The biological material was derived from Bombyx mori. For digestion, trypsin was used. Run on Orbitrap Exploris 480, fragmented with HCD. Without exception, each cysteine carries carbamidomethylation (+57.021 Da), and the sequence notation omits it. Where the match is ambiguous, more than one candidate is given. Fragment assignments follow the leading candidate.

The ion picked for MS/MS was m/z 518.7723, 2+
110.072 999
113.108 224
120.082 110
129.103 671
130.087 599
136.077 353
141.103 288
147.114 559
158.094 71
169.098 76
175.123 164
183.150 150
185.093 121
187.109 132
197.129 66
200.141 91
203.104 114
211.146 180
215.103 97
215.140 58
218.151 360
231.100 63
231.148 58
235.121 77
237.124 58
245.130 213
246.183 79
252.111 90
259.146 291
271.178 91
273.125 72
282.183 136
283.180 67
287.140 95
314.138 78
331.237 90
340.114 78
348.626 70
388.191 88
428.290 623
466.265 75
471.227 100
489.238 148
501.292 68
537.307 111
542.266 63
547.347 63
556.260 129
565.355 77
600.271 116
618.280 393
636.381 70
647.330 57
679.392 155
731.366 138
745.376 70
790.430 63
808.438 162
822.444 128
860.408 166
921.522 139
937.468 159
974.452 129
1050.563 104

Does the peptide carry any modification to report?
No, there is none to report.

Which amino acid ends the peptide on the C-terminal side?
Lysine, K.

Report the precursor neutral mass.
The calculation (m/z − 1.00728) × 2 returns 1035.530 Da.

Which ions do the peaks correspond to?
147.114 y1 +K, 246.183 y2 +V, 466.265 y4 +GY, 537.307 y5 +A, 636.381 y6 +V, 822.444 y8 +GE, 937.468 y9 +D, 215.103 b2 +VD, 129.103 y1-H2O, 130.087 y1-NH3, 187.109 a2, 136.077 Imm-Y

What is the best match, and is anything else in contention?
VDGEVAGYVK
Probability correct: 0.99

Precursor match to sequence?
The computed m/z is 518.7691; the error is therefore +6.1 ppm.

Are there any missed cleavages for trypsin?
It has none.